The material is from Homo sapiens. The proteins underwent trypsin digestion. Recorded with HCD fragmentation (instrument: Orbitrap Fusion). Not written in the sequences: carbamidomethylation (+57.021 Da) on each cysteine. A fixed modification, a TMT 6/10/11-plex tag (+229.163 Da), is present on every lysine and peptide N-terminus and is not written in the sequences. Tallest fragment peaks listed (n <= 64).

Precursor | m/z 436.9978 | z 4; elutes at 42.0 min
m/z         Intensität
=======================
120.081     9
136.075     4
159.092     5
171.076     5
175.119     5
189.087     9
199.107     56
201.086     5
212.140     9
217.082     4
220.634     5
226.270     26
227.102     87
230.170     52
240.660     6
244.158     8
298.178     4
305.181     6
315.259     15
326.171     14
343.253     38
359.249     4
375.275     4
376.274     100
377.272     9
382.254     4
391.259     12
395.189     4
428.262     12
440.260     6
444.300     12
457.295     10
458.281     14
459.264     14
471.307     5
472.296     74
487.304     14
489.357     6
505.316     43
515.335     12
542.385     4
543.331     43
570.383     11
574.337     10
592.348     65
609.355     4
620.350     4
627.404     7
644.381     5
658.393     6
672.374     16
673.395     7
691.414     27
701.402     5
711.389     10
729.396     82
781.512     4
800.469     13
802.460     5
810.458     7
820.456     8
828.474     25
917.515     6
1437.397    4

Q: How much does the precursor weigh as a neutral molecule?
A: It comes to 1743.962 Da, via (m/z − 1.00728) × 4.

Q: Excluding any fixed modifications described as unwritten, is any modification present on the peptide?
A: Modifications to report: none.

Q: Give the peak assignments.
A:
ion	m/z
y_1	376.274
y_2	505.316
y_3	592.348
y_4	691.414
y_5	820.456
y_6	917.515
y_6²⁺	459.264
b_1	343.253
b_2	472.296
b_3	543.331
b_4	672.374
b_5	729.396
y_1-NH3	359.249
y_2-H2O	487.304
y_2-H2O²⁺	244.158
y_3-H2O	574.337
b_5-H2O	711.389
b_6-H2O	810.458
a_1	315.259
a_2	444.300
a_3	515.335
a_4	644.381
a_5	701.402
int. SE-CO	189.087
int. PE-CO	199.107
int. EA	201.086
int. SE	217.082
int. PE	227.102
int. VPE	326.171
cleaved tag	230.170

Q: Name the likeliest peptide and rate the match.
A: LEAEGVPEVSEK (99%)

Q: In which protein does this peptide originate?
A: Glutaredoxin-3 (GLRX3, O76003), residues 68 to 79.

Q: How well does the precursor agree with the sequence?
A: Taking 436.9988 as the calculated m/z, the error equals -2.2 ppm.

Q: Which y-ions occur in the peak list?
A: y1, y2, y3, y4, y5 and y6.

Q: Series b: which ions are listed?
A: b1, b2, b3, b4 and b5.